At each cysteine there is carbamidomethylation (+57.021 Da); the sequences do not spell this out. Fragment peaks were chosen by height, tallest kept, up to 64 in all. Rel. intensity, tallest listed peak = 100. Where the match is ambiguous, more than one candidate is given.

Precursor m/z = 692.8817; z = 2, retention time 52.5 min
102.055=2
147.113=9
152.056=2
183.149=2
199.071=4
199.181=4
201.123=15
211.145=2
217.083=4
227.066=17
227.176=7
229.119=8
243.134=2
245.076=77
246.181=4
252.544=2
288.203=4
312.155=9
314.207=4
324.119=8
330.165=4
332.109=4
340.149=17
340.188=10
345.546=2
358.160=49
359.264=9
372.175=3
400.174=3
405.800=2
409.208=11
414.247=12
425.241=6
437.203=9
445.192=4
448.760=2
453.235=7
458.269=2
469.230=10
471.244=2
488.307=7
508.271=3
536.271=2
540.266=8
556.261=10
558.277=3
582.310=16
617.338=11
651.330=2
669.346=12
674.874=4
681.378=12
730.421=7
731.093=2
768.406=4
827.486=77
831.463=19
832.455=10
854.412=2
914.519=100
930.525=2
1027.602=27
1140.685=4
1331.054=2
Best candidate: EDLLSPLEELVK
Certainty: 99%
Other contenders: none close
PTMs: none
Calculated mass: 1383.7497 Da
Precursor mass error: -0.6 ppm
Explained intensity: 77%
From protein: Nuclear pore glycoprotein p62 (NUP62, P37198)
Protein positions: 404-415
Protein's organism: Homo sapiens
Observed mass: 1383.749 Da
Peak assignments:
102.055=2 [a1]
147.113=9 [y1]
152.056=2 [?]
183.149=2 [internal-PL-CO]
199.071=4 [?]
199.181=4 [internal-LL-CO]
201.123=15 [internal-LS]
211.145=2 [internal-PL]
217.083=4 [a2]
227.066=17 [b2-H2O]
227.176=7 [internal-LL]
229.119=8 [internal-DL]
243.134=2 [internal-LE]
245.076=77 [b2]
246.181=4 [y2]
252.544=2 [?]
288.203=4 [?]
312.155=9 [?]
314.207=4 [internal-LLS]
324.119=8 [?]
330.165=4 [a3]
332.109=4 [?]
340.149=17 [b3-H2O]
340.188=10 [internal-PLE]
345.546=2 [?]
358.160=49 [b3]
359.264=9 [y3]
372.175=3 [internal-LEE]
400.174=3 [?]
405.800=2 [?]
409.208=11 [?]
414.247=12 [y7 2+]
425.241=6 [?]
437.203=9 [?]
445.192=4 [?]
448.760=2 [y8-H2O 2+]
453.235=7 [b4-H2O]
458.269=2 [?]
469.230=10 [internal-PLEE]
471.244=2 [b4]
488.307=7 [y4]
508.271=3 [?]
536.271=2 [?]
540.266=8 [b5-H2O]
556.261=10 [?]
558.277=3 [b5]
582.310=16 [internal-PLEEL]
617.338=11 [?]
651.330=2 [?]
669.346=12 [?]
674.874=4 [?]
681.378=12 [internal-PLEELV]
730.421=7 [?]
731.093=2 [?]
768.406=4 [b7]
827.486=77 [y7]
831.463=19 [?]
832.455=10 [?]
854.412=2 [?]
914.519=100 [y8]
930.525=2 [?]
1027.602=27 [y9]
1140.685=4 [y10]
1331.054=2 [?]

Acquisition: organism=Homo sapiens. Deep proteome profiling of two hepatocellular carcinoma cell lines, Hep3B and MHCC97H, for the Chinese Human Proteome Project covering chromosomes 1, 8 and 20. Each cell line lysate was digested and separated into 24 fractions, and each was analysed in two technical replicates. Conditions of this sample: run type: fraction series; strain: Hep3B; material: cells; health: hepatocellular carcinoma; method: Q Exactive, data-dependent LC-MS/MS; fraction: fraction 5. Fragmentation type: HCD.